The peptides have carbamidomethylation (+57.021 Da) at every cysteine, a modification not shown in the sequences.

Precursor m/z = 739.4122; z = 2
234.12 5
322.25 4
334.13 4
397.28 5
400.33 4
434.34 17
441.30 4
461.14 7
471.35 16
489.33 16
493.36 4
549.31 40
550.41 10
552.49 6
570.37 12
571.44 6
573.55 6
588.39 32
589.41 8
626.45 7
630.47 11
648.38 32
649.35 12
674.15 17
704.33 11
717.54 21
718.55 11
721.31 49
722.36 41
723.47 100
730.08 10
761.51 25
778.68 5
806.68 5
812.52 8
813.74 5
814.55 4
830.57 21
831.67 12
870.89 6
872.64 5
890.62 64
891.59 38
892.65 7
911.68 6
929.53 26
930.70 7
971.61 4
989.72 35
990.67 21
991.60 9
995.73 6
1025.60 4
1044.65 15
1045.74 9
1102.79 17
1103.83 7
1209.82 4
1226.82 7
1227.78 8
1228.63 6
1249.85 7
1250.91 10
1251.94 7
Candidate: EVFLVELVDSISK
Conf.: 0.70
Not ruled out: EVFLVELVDSLSK (0.30)
Mass alone cannot separate the I and L versions.
Observed mass: 1476.810 Da
Peak identities, assuming the first: 890.62 [y8]; 549.31 [y5]; 891.59 [y8 isotope]; 989.72 [y9]; 648.38 [y6]; 588.39 [b5]; 929.53 [b8]; 761.51 [y7]; 830.57 [b7]; 717.54 [b6]; 990.67 [y9 isotope]; 1102.79 [y10]; 434.34 [y4]; 471.35 [b4-H2O]; 489.33 [b4]; 1044.65 [b9]; 570.37 [b5-H2O]; 831.67 [b7 isotope]; 649.35 [y6 isotope]; 630.47 [y6-H2O]; 718.55 [b6 isotope]; 550.41 [y5 isotope]; 1045.74 [b9 isotope]; 812.52 [b7-H2O]; 589.41 [b5 isotope]; 930.70 [b8 isotope]; 1103.83 [y10 isotope]; 1249.85 [y11]; 1226.82 [b11-H2O]; 911.68 [b8-H2O]; 571.44 [b5-H2O isotope]; 872.64 [y8-H2O]; 234.12 [y2]; 971.61 [y9-H2O]

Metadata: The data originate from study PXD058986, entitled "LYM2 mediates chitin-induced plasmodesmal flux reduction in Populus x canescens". Sample organism: Populus tremula x Populus alba. Experimental condition: strain: INRA 717-1B4; material: leaf; extract: chitin bead affinity pull-down, SDS-PAGE gel slice in-gel tryptic digest. Digest: trypsin. Acquisition was done on LTQ Orbitrap Velos. Fragment m/z values are accurate only to about 0.5.